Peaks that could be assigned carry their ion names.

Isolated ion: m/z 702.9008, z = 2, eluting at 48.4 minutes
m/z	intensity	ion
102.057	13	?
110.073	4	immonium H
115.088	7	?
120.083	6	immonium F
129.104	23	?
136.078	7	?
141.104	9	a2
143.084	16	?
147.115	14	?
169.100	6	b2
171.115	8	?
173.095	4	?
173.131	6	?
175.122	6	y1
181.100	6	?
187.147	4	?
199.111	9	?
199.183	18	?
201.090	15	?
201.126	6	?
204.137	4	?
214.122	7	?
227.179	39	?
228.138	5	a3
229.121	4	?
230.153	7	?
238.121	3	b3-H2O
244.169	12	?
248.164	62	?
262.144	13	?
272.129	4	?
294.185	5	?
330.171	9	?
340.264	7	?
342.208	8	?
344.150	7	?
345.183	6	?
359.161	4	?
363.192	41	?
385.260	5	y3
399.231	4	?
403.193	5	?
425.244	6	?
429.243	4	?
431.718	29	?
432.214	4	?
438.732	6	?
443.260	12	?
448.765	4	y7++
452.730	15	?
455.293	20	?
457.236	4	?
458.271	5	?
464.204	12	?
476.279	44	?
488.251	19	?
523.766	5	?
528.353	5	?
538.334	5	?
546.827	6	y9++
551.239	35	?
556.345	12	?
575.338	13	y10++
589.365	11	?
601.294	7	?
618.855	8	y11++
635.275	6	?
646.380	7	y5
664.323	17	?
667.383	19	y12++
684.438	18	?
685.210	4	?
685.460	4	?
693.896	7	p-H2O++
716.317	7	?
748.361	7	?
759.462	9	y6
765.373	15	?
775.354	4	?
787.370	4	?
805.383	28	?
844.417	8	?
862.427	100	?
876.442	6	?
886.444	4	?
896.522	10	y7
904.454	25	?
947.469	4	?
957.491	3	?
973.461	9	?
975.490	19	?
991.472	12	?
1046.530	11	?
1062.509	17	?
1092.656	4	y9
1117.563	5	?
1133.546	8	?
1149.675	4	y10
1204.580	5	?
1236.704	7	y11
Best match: APSGPVHLNFPLR
ID confidence: high
Elemental formula: C65H101N19O16; Mass error: +14.0 ppm; Backbone bonds with an ion: 9 of 12; From protein: 2-succinyl-5-enolpyruvyl-6-hydroxy-3-cyclohexene-1-carboxylate synthase (menD, A0A1D2LSD9); Organism: Brochothrix thermosphacta; Order not shown by the fragments: P5-V6, N9-F10, P11-L12

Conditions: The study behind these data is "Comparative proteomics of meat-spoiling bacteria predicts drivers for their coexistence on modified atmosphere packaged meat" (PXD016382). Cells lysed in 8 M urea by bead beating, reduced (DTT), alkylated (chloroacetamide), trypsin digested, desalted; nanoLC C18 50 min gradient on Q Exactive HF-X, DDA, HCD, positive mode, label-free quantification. Proteins were subjected to digestion with trypsin. Fragmentation was carried out by HCD, with Q Exactive HF-X as the instrument.